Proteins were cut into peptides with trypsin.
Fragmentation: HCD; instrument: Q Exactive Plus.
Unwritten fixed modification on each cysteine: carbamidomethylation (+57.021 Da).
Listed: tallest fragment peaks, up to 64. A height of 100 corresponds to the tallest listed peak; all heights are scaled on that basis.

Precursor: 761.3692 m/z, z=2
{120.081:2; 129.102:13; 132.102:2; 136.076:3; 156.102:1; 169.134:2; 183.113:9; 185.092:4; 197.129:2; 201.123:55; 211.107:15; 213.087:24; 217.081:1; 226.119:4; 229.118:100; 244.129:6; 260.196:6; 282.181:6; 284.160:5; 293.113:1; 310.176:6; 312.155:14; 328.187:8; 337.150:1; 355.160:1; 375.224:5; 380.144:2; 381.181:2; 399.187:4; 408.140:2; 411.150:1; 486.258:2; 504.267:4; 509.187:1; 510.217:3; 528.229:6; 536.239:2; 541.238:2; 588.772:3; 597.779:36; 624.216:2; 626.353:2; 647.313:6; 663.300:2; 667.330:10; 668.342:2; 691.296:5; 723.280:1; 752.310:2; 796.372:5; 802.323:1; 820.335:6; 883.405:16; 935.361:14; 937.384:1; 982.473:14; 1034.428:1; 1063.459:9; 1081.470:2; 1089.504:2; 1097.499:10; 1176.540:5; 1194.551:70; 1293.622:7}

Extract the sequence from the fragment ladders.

The precursor has m/z 761.3692 and charge 2+, which gives a neutral mass of 1520.724 Da.

Here is the y series, read from the C-terminus and starting from water plus a proton (19.018):
y1 132.102: +113.084 = L/I
y2 260.196: +128.094 = K
y3 375.224: +115.028 = D
y4 504.267: +129.043 = E
y5 667.330: +163.063 = Y
y6 796.372: +129.042 = E
y7 883.405: +87.033 = S
y8 982.473: +99.068 = V
y9 1097.499: +115.026 = D
y10 1194.551: +97.052 = P
y11 1293.622: +99.071 = V
Mass difference, last y ion to MH+: 228.11 = a gap consistent with D + L/I, or E + V, or M + P

b series, read from the N-terminus, beginning at a proton (1.007):
b2 229.118: +228.111 = a gap consistent with D + L/I, or E + V, or M + P
b3 328.187: +99.069 = V

The steps fix [228.111 Da]VPDVSEYEDKL, where a mass stands for residues that they leave open. L is written for L/I.

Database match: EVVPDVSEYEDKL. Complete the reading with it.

228.111 = EV (calculated 228.111)
Its calculated mass is 1520.725 Da, and the precursor gives 1520.724.

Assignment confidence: 99%
Peak identities:
| m/z | ion |
|---|---|
| 132.102 | y1 |
| 136.076 | immonium Y |
| 169.134 | int VP-CO |
| 185.092 | int PD-CO |
| 197.129 | int VP |
| 201.123 | a2 |
| 211.107 | b2-H2O |
| 213.087 | int PD |
| 217.081 | int SE |
| 229.118 | b2 |
| 244.129 | int DK |
| 260.196 | y2 |
| 293.113 | int EY |
| 310.176 | b3-H2O |
| 312.155 | int VPD |
| 328.187 | b3 |
| 375.224 | y3 |
| 380.144 | int SEY |
| 399.187 | int PDVS |
| 408.140 | int YED |
| 486.258 | y4-H2O |
| 504.267 | y4 |
| 509.187 | int SEYE |
| 528.229 | int PDVSE |
| 536.239 | int YEDK |
| 588.772 | y10-H2O 2+ |
| 597.779 | y10 2+ |
| 647.313 | y11 2+ |
| 667.330 | y5 |
| 691.296 | int PDVSEY |
| 796.372 | y6 |
| 883.405 | y7 |
| 982.473 | y8 |
| 1097.499 | y9 |
| 1176.540 | y10-H2O |
| 1194.551 | y10 |
| 1293.622 | y11 |